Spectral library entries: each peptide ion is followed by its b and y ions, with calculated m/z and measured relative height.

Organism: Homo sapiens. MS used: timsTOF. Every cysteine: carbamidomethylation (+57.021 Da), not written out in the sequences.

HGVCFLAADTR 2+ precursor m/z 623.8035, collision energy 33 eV
mz:195.0876 ab:842 "b2"
mz:294.1561 ab:417 "b3"
mz:462.2307 ab:730 "y4"
mz:533.2678 ab:938 "y5"
mz:785.3763 ab:834 "b7"
mz:793.4203 ab:634 "y7"
mz:856.4134 ab:504 "b8"
mz:953.4509 ab:487 "y8"
mz:971.4404 ab:191 "b9"
mz:1052.5193 ab:999 "y9"
mz:1109.5408 ab:851 "y10"

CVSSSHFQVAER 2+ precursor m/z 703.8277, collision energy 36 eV
mz:347.1384 ab:999 "b3"
mz:375.1987 ab:596 "y3"
mz:434.1704 ab:260 "b4"
mz:474.2671 ab:739 "y4"
mz:521.2025 ab:319 "b5"
mz:602.3256 ab:705 "y5"
mz:658.2614 ab:697 "b6"
mz:749.3940 ab:562 "y6"
mz:805.3298 ab:579 "b7"
mz:886.4530 ab:588 "y7"
mz:933.3883 ab:546 "b8"
mz:973.4850 ab:403 "y8"
mz:1060.5171 ab:453 "y9"
mz:1147.5491 ab:504 "y10"

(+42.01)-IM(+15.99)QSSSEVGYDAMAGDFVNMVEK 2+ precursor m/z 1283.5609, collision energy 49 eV
mz:375.2238 ab:400 "y3"
mz:431.1959 ab:351 "b3"
mz:620.3073 ab:599 "y5"
mz:821.3345 ab:999 "b7"
mz:866.4440 ab:861 "y7"
mz:920.4030 ab:696 "b8"
mz:1038.4924 ab:296 "y9"
mz:1109.5295 ab:317 "y10"
mz:1646.7189 ab:220 "y15"

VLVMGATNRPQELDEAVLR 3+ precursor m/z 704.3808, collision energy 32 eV
mz:213.1598 ab:305 "b2"
mz:312.2282 ab:220 "b3"
mz:443.2686 ab:164 "b4"
mz:500.2901 ab:177 "b5"
mz:585.3117 ab:287 "y10++"
mz:587.3511 ab:189 "y5"
mz:663.3622 ab:99 "y11++"
mz:672.3749 ab:99 "b7"
mz:702.3781 ab:213 "y6"
mz:705.3821 ab:296 "b13++"
mz:720.3837 ab:290 "y12++"
mz:762.8956 ab:132 "b14++"
mz:770.9075 ab:164 "y13++"
mz:806.4261 ab:593 "y14++"
mz:834.9368 ab:999 "y15++"
mz:900.4571 ab:532 "y16++"
mz:942.5189 ab:139 "b9"
mz:944.5048 ab:97 "y8"
mz:949.9913 ab:846 "y17++"
mz:1006.5333 ab:153 "y18++"
mz:1169.6161 ab:112 "y10"

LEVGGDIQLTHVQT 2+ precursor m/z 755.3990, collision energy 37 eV
mz:243.1339 ab:836 "b2"
mz:248.1241 ab:311 "y2"
mz:342.2024 ab:303 "b3"
mz:347.1925 ab:226 "y3"
mz:399.2238 ab:181 "b4"
mz:456.2453 ab:500 "b5"
mz:484.2514 ab:314 "y4"
mz:571.2722 ab:285 "b6"
mz:585.2991 ab:137 "y5"
mz:684.3563 ab:178 "b7"
mz:698.3832 ab:389 "y6"
mz:812.4149 ab:355 "b8"
mz:826.4418 ab:699 "y7"
mz:925.4989 ab:126 "b9"
mz:939.5258 ab:355 "y8"
mz:1026.5466 ab:244 "b10"
mz:1054.5527 ab:289 "y9"
mz:1111.5742 ab:192 "y10"
mz:1163.6055 ab:204 "b11"
mz:1168.5957 ab:999 "y11"
mz:1262.6740 ab:248 "b12"
mz:1267.6641 ab:551 "y12"
mz:1396.7067 ab:144 "y13"

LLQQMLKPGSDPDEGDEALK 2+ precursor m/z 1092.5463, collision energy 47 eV
mz:614.3331 ab:656 "b5"
mz:727.4171 ab:881 "b6"
mz:855.5121 ab:999 "b7"
mz:973.4473 ab:735 "y9"
mz:1329.5804 ab:529 "y13"
mz:1457.6754 ab:206 "y14"

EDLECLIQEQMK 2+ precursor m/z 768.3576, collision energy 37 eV
mz:245.0768 ab:208 "b2"
mz:278.1533 ab:218 "y2"
mz:358.1609 ab:843 "b3"
mz:406.2119 ab:166 "y3"
mz:487.2035 ab:630 "b4"
mz:535.2545 ab:194 "y4"
mz:647.2341 ab:521 "b5"
mz:663.3130 ab:997 "y5"
mz:760.3182 ab:220 "b6"
mz:776.3971 ab:999 "y6"
mz:873.4022 ab:201 "b7"
mz:889.4811 ab:147 "y7"
mz:1001.4608 ab:223 "b8"
mz:1049.5118 ab:272 "y8"
mz:1130.5034 ab:123 "b9"
mz:1178.5544 ab:142 "y9"
mz:1258.5620 ab:123 "b10"
mz:1291.6384 ab:92 "y10"

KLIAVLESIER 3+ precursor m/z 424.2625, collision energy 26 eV
mz:304.1616 ab:284 "y2"
mz:355.2704 ab:423 "b3"
mz:417.2456 ab:192 "y3"
mz:426.3075 ab:628 "b4"
mz:504.2776 ab:676 "y4"
mz:525.3759 ab:999 "b5"
mz:633.3203 ab:489 "y5"
mz:638.4600 ab:397 "b6"
mz:746.4043 ab:236 "y6"
mz:767.5026 ab:366 "b7"
mz:854.5346 ab:301 "b8"

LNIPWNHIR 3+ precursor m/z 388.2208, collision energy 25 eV
mz:363.1957 ab:999 "y5++"
mz:411.7221 ab:676 "y6++"
mz:425.2619 ab:584 "y3"
mz:539.3049 ab:553 "y4"
mz:725.3842 ab:730 "y5"
mz:822.4370 ab:661 "y6"

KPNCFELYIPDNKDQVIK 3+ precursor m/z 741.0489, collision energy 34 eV
mz:244.1656 ab:322 "y4++"
mz:260.1969 ab:337 "y2"
mz:422.7480 ab:426 "y7++"
mz:445.2155 ab:419 "b7++"
mz:487.3239 ab:344 "y4"
mz:526.7471 ab:466 "b8++"
mz:528.7878 ab:999 "y9++"
mz:583.2892 ab:433 "b9++"
mz:585.3299 ab:358 "y10++"
mz:602.3508 ab:197 "y5"
mz:631.8156 ab:172 "b10++"
mz:776.3396 ab:183 "b6"
mz:861.4590 ab:261 "y14++"
mz:889.4236 ab:698 "b7"
mz:941.4744 ab:122 "y15++"
mz:959.5156 ab:168 "y8"
mz:981.4749 ab:254 "b16++"
mz:998.4958 ab:430 "y16++"
mz:1038.0170 ab:140 "b17++"
mz:1047.0222 ab:222 "y17++"
mz:1052.4869 ab:337 "b8"
mz:1056.5684 ab:677 "y9"
mz:1165.5710 ab:218 "b9"

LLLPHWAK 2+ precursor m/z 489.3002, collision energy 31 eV
mz:218.1499 ab:130 "y2"
mz:227.1754 ab:232 "b2"
mz:340.2595 ab:170 "b3"
mz:404.2292 ab:725 "y3"
mz:541.2881 ab:999 "y4"
mz:574.3712 ab:170 "b5"
mz:638.3409 ab:889 "y5"
mz:751.4250 ab:430 "y6"
mz:760.4504 ab:94 "b6"
mz:831.4875 ab:70 "b7"
mz:864.5090 ab:77 "y7"